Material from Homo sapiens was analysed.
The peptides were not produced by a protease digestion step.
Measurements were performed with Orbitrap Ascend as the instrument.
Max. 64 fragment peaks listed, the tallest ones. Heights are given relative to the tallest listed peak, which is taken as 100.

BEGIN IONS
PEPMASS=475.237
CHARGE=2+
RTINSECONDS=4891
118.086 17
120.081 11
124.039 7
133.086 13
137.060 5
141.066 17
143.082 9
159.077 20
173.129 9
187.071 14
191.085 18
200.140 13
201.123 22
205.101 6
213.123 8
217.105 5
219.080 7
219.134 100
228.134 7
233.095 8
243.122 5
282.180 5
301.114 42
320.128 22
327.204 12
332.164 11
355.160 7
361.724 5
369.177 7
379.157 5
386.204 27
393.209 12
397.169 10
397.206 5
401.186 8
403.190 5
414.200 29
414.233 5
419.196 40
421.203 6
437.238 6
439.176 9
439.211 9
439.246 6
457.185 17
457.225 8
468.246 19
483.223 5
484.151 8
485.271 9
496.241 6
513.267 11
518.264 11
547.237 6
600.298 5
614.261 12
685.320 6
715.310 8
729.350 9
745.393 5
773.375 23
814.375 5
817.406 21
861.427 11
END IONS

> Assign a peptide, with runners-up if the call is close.
GENLVSMTV
Posterior probability: 99%
Other candidates: none

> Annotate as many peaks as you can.
y1 at 118.086; y2 at 219.134; b2 at 187.071; b3 at 301.114; b4 at 414.200; b5 at 513.267; b6 at 600.298; y2-H2O at 201.123; y3-H2O at 332.164; y4-H2O at 419.196; y5-H2O at 518.264; y7-H2O at 745.393; b4-NH3 at 397.169; b5-NH3 at 496.241; b8-H2O at 814.375; a2 at 159.077; a4 at 386.204; a5 at 485.271; int. SM-CO at 191.085; int. NL-CO at 200.140; int. MT-CO at 205.101; int. SM at 219.080; int. NL at 228.134; int. MT at 233.095; int. SMT at 320.128; int. NLV at 327.204; int. NLVS at 414.233

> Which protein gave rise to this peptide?
Small nuclear ribonucleoprotein-associated proteins B and B' (SNRPB, P14678), residues 74 to 82; it is shared, with other genes numbering 1.

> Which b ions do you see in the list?
b2, b3, b4, b5 and b6.